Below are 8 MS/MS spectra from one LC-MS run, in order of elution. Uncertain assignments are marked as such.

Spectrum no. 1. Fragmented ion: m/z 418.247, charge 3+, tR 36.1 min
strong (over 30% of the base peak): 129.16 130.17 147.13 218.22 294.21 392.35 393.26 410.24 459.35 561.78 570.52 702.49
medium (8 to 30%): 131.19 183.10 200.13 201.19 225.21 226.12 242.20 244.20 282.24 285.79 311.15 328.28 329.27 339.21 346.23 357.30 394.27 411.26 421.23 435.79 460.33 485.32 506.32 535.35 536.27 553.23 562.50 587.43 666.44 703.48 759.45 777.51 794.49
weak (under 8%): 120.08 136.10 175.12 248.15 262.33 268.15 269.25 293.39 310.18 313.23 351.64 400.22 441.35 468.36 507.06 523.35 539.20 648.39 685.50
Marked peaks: none
Interpretation: none found

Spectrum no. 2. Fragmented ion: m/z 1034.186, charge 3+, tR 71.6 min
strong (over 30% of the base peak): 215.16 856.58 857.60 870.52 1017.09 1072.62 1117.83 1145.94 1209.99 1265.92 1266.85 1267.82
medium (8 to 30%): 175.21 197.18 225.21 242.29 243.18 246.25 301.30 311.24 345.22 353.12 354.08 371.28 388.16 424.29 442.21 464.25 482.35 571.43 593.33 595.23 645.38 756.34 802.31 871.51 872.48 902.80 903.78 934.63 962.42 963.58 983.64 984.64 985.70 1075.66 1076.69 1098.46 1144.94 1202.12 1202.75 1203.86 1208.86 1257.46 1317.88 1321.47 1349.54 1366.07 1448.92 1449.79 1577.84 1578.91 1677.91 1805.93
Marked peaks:
y1: 175.21
y8: 856.58
y9: 984.64
y11: 1202.75
y12: 1317.88
y13: 1448.92
y14: 1577.84
y20 2+: 1144.94
y22 2+: 1265.92
b3: 371.28
b4: 442.21
b2-H2O: 225.21
b4-H2O: 424.29
a2: 215.16
y8 iso1: 857.60
y9 iso1: 985.70
y11 iso1: 1203.86
y13 iso1: 1449.79
y14 iso1: 1578.91
Interpretation: ELQAQLQEQQVQVEMDMSKPDLTAALR as its M+1 isotope (15%) or ELQAQLQEQQVQ(deam)VEMDMSKPDLTAALR (15%) or ELQAQLQEQQ(deam)VQVEMDMSKPDLTAALR (15%) or ELQAQ(deam)LQEQQVQVEMDMSKPDLTAALR (10%)

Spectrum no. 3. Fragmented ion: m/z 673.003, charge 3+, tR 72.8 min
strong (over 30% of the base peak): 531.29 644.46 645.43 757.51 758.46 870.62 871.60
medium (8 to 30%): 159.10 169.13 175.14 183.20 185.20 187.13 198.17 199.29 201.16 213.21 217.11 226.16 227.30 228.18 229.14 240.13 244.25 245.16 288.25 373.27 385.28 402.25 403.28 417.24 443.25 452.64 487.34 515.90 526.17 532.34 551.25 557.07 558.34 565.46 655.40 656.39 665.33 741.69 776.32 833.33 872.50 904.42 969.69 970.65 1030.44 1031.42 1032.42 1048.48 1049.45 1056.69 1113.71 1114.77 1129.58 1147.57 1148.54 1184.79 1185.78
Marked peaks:
y1: 175.14
y2: 288.25
y3: 402.25
y4: 531.29
y5: 644.46
y6: 757.51
y7: 870.62
y8: 969.69
y9: 1056.69
y10: 1113.71
y11: 1184.79
b3: 551.25
b4: 665.33
b6: 833.33
b7: 904.42
b9: 1048.48
b10: 1147.57
y3-NH3: 385.28
b9-H2O: 1030.44
b9-H2O 2+: 515.90
b10-H2O 2+: 565.46
y4 iso1: 532.34
y5 iso1: 645.43
y6 iso1: 758.46
y7 iso1: 871.60
y8 iso1: 970.65
b9-H2O iso1: 1031.42
b9 iso1: 1049.45
y10 iso1: 1114.77
b10 iso1: 1148.54
Interpretation: AC(gsh)ANPAAGSVILLENLR (85%)
Molecular formula: C83H141N25O29S2; Intensity explained: 67%; Cleavages seen: 13 of 16; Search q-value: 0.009; Protein match: Phosphoglycerate kinase 1 (PGK1, P00558); Protein positions: 107-123

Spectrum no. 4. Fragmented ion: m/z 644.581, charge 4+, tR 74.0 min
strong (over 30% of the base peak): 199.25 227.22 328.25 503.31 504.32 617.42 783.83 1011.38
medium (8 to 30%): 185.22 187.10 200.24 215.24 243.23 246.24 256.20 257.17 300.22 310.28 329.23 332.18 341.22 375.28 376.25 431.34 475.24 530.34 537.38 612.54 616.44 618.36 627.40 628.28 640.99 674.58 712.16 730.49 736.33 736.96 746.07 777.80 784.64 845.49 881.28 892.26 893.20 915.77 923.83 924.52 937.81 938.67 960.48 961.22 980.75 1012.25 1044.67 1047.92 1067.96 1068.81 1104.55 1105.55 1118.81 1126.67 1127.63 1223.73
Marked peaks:
y2: 246.24
y3: 375.28
y5: 617.42
y6: 730.49
y7: 845.49
b2: 257.17
b8: 915.77
b13 2+: 736.33
b16 2+: 923.83
y5 iso1: 618.36
Interpretation: KKLETDISQIQGEMEDIIQ(deam)EAR (55%) or KKLETDISQ(deam)IQGEMEDIIQEAR (25%) or KKLETDISQIQ(deam)GEMEDIIQEAR (10%)
Positional isomers that this scan does not fully resolve.
Protein match: Myosin-1 (MYH1, P12882); Protein positions: 1732-1753

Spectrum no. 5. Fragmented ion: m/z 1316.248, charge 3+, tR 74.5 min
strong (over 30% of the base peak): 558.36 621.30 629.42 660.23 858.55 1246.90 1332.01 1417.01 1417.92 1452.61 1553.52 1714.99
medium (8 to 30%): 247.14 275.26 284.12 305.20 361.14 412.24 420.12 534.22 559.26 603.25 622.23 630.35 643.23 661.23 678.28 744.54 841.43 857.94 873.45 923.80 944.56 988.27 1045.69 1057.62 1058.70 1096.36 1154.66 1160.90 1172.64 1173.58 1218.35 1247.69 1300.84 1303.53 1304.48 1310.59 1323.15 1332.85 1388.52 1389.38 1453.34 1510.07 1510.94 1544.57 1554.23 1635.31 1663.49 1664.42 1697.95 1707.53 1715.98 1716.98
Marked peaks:
y2: 275.26
y4: 558.36
y5: 629.42
y6: 744.54
y7: 873.45
y8: 944.56
y9: 1057.62
y10: 1172.64
y11: 1300.84
y15: 1714.99
y15 2+: 857.94
y17 2+: 988.27
y18 2+: 1045.69
y19 2+: 1096.36
y20 2+: 1160.90
y21 2+: 1218.35
y22 2+: 1246.90
y23 2+: 1303.53
y24 2+: 1332.01
y26 2+: 1417.01
y27 2+: 1452.61
y28 2+: 1510.07
y29 2+: 1553.52
y31 2+: 1663.49
b12 2+: 643.23
y10-H2O: 1154.66
y25 2+ or b26 2+: 1388.52
y32-H2O 2+ or y15-NH3: 1697.95
prec-H2O 3+: 1310.59
y4 iso1: 559.26
y5 iso1: 630.35
y9 iso1: 1058.70
y10 iso1: 1173.58
y15 iso1: 1715.98
Interpretation: (fo)-MM(ox)NNSGYSDAGLGLGDETDEMPSTEKDLAEDAPWKK (30%) or M(ox)MNNS(fo)GYSDAGLGLGDETDEMPSTEKDLAEDAPWKK (25%)
Positional isomers that this scan does not fully resolve.

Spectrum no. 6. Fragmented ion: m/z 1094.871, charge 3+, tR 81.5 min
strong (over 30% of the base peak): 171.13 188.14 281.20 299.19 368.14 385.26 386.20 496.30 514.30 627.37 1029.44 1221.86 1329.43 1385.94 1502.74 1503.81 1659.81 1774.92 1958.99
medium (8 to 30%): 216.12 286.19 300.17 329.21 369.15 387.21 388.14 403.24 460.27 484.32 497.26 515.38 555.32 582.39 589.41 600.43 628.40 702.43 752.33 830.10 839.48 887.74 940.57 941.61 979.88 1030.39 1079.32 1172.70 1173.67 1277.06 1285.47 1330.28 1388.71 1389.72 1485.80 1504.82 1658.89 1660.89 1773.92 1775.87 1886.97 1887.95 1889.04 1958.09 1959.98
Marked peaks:
y4: 460.27
y5: 589.41
y6: 702.43
y7: 839.48
y8: 940.57
y10: 1172.70
y12: 1388.71
y13: 1502.74
y15: 1658.89
y15 2+: 830.10
y16: 1773.92
y16 2+: 887.74
y17: 1886.97
y18: 1958.09
y18 2+: 979.88
y19 2+: 1029.44
y24 2+: 1285.47
b2: 171.13
b3: 299.19
b4: 386.20
b5: 514.30
b6: 627.37
y13-NH3: 1485.80
b3-H2O: 281.20
b4-H2O: 368.14
b5-H2O: 496.30
b4 iso1: 387.21
b5 iso1: 515.38
b6 iso1: 628.40
y8 iso1: 941.61
y10 iso1: 1173.67
y12 iso1: 1389.72
y18 iso1: 1958.99
Interpretation: (fo)-AAQSQLSQGDLVVAIDGVNTDTMTHLEAQNK (90%)
Molecular formula: C136H224N40O52S; Intensity explained: 57%; Cleavages seen: 19 of 30; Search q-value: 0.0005; Protein match: LIM domain-binding protein 3 (LDB3, O75112); Protein positions: 38-68

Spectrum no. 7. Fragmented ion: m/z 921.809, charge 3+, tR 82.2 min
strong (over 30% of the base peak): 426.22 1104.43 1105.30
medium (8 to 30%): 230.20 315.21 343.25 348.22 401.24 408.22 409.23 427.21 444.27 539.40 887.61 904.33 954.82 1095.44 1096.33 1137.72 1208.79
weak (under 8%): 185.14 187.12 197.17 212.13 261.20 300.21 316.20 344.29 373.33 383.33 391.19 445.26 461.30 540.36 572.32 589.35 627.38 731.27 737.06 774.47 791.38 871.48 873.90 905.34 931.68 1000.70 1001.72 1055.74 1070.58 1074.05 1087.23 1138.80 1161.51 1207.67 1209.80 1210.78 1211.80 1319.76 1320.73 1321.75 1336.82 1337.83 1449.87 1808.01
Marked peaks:
y2: 261.20
y3: 348.22
y4: 461.30
y5: 589.35
y8: 887.61
y9: 1000.70
y10: 1137.72
y11: 1208.79
y12: 1336.82
y13: 1449.87
y16 2+: 904.33
y17 2+: 954.82
y19 2+: 1055.74
y20 2+: 1104.43
b2: 230.20
b3: 343.25
b4: 444.27
y5-NH3: 572.32
y12-NH3: 1319.76
y20-H2O 2+: 1095.44
b2-H2O: 212.13
b4-H2O: 426.22
b5-H2O: 539.40
a3: 315.21
b4-H2O iso1: 427.21
b4 iso1: 445.26
y9 iso1: 1001.72
y10 iso1: 1138.80
y11 iso1: 1209.80
y12 iso1: 1337.83
Interpretation: (fo)-SNITIPSDTPEMLQAHINALQISNK (85%)
Molecular formula: C118H195N33O41S; Intensity explained: 65%; Cleavages seen: 17 of 24; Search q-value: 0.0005; Protein match: Nebulin (NEB, P20929)

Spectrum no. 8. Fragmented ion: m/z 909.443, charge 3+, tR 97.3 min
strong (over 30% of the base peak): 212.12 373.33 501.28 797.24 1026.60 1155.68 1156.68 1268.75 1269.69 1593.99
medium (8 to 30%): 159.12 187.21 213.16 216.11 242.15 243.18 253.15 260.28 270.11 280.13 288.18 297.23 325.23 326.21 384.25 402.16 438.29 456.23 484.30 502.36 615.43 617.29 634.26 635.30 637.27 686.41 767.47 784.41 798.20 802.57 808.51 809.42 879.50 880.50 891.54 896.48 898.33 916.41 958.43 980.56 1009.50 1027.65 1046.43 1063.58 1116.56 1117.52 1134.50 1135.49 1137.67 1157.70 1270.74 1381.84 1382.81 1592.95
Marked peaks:
y2: 260.28
y3: 373.33
y4: 502.36
y5: 615.43
y6: 686.41
y9: 1026.60
y10: 1155.68
y11: 1268.75
y12: 1381.84
y14: 1592.95
y14 2+: 797.24
b3: 288.18
b4: 402.16
b5: 501.28
b10: 916.41
b11: 1063.58
b12: 1134.50
y10-H2O: 1137.67
b3-H2O: 270.11
b4-H2O: 384.25
b8-H2O: 784.41
b10-H2O: 898.33
b11-NH3: 1046.43
b12-H2O: 1116.56
b12-NH3: 1117.52
a2: 159.12
b2 or y3 2+: 187.21
b5-NH3 or y4-H2O: 484.30
b12 iso1: 1135.49
y10 iso1: 1156.68
y11 iso1: 1269.69
y12 iso1: 1382.81
Interpretation: DATNVGDEGGFAPNILEN(-nh3)NEALELLK (35%) or DATNVGDEGGFAPNILENN(-nh3)EALELLK (35%)
Positional isomers that this scan does not fully resolve.

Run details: Sample: Homo sapiens. Sample conditions: material: skeletal muscle biopsy; clinical group: healthy (no neuromuscular disorder); extract: whole tissue protein lysate, tryptic digest. Proteolysis: trypsin. Peptides were fragmented with HCD and the spectra were recorded on Orbitrap Fusion Lumos. Fragment tolerance: 0.5 m/z.